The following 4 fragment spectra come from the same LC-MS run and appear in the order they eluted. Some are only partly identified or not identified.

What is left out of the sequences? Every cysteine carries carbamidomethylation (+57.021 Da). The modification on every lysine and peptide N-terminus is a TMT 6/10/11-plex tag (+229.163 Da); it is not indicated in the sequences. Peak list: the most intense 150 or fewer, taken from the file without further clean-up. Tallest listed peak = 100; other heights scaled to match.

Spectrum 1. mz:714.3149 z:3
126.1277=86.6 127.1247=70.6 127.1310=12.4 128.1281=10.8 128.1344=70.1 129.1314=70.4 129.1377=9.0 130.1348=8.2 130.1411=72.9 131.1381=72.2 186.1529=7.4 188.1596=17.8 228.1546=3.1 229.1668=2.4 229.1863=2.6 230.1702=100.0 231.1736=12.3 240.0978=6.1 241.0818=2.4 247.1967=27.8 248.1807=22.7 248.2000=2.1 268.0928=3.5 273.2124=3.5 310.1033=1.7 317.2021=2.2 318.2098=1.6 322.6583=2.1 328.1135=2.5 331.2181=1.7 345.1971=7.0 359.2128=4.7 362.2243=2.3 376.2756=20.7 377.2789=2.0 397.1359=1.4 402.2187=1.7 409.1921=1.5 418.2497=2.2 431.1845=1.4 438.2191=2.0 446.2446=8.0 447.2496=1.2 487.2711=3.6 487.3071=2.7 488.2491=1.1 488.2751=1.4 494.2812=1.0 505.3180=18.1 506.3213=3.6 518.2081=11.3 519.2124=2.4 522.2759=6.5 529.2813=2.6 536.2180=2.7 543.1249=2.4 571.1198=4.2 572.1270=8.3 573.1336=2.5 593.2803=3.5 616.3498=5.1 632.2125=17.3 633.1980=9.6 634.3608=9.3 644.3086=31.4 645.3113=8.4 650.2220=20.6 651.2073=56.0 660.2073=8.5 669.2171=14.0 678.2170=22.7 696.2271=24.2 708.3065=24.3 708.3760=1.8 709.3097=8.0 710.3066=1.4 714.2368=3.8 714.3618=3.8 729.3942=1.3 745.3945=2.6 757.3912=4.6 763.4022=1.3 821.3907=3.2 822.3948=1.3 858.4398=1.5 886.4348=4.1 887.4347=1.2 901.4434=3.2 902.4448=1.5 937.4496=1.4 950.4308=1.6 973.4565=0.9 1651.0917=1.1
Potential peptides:
1) DTM(ox)DLES(ph)SSSEEEK, probability 35%
2) DTM(ox)DLESS(ph)SSEEEK, probability 25%
3) DTM(ox)DLESSSS(ph)EEEK, probability 20%
4) DTM(ox)DLESSS(ph)SEEEK, probability 20%
Peak annotations under the best match: 376.2756 y1+, 505.3180 y2+, 634.3608 y3+, 763.4022 y4+, 345.1971 b1+, 446.2446 b2+, 593.2803 b3+, 708.3065 b4+, 821.3907 b5+, 950.4308 b6+, 487.3071 y2-H2O+, 616.3498 y3-H2O+, 745.3945 y4-H2O+, 529.2813 b3-CH4SO+, 644.3086 b4-CH4SO+, 757.3912 b5-CH4SO+, 886.4348 b6-CH4SO+, 317.2021 a1+, 418.2497 a2+, 230.1702 whole tag, 126.1277 reporter ion, 127.1247 reporter ion, 127.1310 reporter ion, 128.1281 reporter ion, 128.1344 reporter ion, 129.1314 reporter ion, 129.1377 reporter ion, 130.1348 reporter ion, 130.1411 reporter ion, 131.1381 reporter ion, 231.1736 whole tag M+1, 377.2789 y1+ M+1, 447.2496 b2+ M+1, 506.3213 y2+ M+1, 645.3113 b4-CH4SO+ M+1, 709.3097 b4+ M+1, 710.3066 b4+ M+2, 822.3948 b5+ M+1, 887.4347 b6-CH4SO+ M+1

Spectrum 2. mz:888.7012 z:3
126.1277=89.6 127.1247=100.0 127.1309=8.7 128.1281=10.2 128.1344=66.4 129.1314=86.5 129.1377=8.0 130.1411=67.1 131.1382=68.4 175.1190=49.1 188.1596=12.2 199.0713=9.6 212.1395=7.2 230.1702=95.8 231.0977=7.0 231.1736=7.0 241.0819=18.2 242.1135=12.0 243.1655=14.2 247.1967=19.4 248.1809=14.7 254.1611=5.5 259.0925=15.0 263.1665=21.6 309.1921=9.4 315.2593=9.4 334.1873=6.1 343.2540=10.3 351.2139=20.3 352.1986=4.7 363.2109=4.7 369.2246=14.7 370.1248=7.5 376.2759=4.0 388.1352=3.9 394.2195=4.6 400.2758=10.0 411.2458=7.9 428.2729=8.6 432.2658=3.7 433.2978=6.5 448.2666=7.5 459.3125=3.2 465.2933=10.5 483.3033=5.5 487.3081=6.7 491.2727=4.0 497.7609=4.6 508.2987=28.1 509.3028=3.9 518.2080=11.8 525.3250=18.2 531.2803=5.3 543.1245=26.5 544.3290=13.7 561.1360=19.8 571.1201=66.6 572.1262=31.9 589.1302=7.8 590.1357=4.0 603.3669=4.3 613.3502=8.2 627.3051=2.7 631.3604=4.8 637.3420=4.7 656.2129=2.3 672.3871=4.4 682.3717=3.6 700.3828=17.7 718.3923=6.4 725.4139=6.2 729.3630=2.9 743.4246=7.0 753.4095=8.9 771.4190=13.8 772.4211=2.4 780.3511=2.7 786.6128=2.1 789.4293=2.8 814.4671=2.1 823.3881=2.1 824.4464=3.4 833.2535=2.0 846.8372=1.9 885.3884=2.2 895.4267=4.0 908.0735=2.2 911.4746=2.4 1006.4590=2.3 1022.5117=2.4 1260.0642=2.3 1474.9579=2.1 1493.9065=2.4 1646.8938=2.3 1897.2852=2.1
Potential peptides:
1) LGSGSS(ph)AAS(ph)EEEEEEEEPPRR, probability 95%
Peak annotations: 175.1190 y1+, 428.2729 y3+, 525.3250 y4+, 263.1665 y4++, 343.2540 b1+, 400.2758 b2+, 487.3081 b3+, 544.3290 b4+, 631.3604 b5+, 411.2458 y3-NH3+, 508.2987 y4-NH3+, 637.3420 y5-NH3+, 895.4267 y7-NH3+, 613.3502 b5-H2O+, 700.3828 b6-H3PO4+, 780.3511 b6-H2O+, 771.4190 b7-H3PO4+, 315.2593 a1+, 459.3125 a3+, 603.3669 a5+, 351.2139 int PPR, 370.1248 int EEE-H2O, 388.1352 int EEE, 230.1702 whole tag, 126.1277 reporter ion, 127.1247 reporter ion, 127.1309 reporter ion, 128.1281 reporter ion, 128.1344 reporter ion, 129.1314 reporter ion, 129.1377 reporter ion, 130.1411 reporter ion, 131.1382 reporter ion, 231.1736 whole tag M+1, 509.3028 y4-NH3+ M+1, 772.4211 b7-H3PO4+ M+1

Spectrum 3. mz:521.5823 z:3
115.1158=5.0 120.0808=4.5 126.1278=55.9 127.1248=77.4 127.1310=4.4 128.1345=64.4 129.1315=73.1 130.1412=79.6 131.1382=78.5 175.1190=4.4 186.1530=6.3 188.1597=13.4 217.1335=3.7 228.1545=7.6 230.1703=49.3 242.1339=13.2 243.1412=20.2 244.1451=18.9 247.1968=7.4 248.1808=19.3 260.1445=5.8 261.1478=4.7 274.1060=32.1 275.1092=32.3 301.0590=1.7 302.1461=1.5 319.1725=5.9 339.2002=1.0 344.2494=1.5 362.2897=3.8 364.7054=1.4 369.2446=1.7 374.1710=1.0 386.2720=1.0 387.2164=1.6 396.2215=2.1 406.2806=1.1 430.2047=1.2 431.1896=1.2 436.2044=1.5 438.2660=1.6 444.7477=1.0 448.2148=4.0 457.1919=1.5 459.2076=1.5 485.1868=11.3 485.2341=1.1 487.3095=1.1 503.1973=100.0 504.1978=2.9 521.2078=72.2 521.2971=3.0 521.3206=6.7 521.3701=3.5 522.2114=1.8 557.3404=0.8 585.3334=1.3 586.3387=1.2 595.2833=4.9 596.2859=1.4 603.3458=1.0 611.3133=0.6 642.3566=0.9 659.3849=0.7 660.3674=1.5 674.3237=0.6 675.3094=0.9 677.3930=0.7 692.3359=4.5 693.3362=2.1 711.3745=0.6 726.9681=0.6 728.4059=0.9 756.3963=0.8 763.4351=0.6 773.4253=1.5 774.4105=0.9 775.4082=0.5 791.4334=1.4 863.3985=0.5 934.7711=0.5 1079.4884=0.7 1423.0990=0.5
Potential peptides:
1) RS(ph)FGNPFEGSR, probability 90%
Peak annotations: 175.1190 y1+, 319.1725 y3+, 448.2148 y4+, 595.2833 y5+, 692.3359 y6+, 863.3985 y8+, 386.2720 b1+, 436.2044 b5++, 302.1461 y3-NH3+, 430.2047 y4-H2O+, 431.1896 y4-NH3+, 674.3237 y6-H2O+, 675.3094 y6-NH3+, 1079.4884 y10-H3PO4+, 659.3849 b4-H3PO4+, 773.4253 b5-H3PO4+, 387.2164 b5-H3PO4++, 120.0808 imm(F), 230.1703 whole tag, 126.1278 reporter ion, 127.1248 reporter ion, 127.1310 reporter ion, 128.1345 reporter ion, 129.1315 reporter ion, 130.1412 reporter ion, 131.1382 reporter ion, 596.2859 y5+ M+1, 693.3362 y6+ M+1

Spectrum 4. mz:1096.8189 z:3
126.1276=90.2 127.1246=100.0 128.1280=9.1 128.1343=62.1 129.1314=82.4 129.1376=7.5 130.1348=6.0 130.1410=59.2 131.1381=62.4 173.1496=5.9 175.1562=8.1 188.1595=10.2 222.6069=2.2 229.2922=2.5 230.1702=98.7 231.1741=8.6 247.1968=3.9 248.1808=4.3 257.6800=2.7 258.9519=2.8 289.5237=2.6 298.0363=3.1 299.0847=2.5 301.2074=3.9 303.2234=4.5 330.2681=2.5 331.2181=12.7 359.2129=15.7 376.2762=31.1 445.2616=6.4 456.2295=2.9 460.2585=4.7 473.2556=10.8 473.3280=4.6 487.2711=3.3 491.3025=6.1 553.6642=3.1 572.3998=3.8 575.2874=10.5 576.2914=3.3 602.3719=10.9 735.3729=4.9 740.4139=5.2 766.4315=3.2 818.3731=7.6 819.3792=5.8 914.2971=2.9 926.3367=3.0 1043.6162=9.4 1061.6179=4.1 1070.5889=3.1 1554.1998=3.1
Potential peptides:
1) TEDGGEFEEGASENNAKES(ph)S(ph)PEK, probability 45%
2) TEDGGEFEEGAS(ph)ENNAKESS(ph)PEK, probability 35%
3) TEDGGEFEEGAS(ph)ENNAKES(ph)SPEK, probability 10%
Peak annotations under the best match: 376.2762 y1+, 602.3719 y3+, 331.2181 b1+, 460.2585 b2+, 575.2874 b3+, 818.3731 b6+, 303.2234 a1+, 230.1702 whole tag, 126.1276 reporter ion, 127.1246 reporter ion, 128.1280 reporter ion, 128.1343 reporter ion, 129.1314 reporter ion, 129.1376 reporter ion, 130.1348 reporter ion, 130.1410 reporter ion, 131.1381 reporter ion, 231.1741 whole tag M+1, 576.2914 b3+ M+1, 819.3792 b6+ M+1

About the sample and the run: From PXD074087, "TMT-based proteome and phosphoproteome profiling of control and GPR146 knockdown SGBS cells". The origin of the sample is Homo sapiens. Sample conditions: strain: SGBS; material: preadipocyte cells; extract: TiO2-enriched phosphopeptides; multiplexed conditions: control and GPR146 knockdown, 3 replicates each. Enzymatic digestion was performed using trypsin. Instrument and fragmentation method: Orbitrap Fusion Lumos, HCD.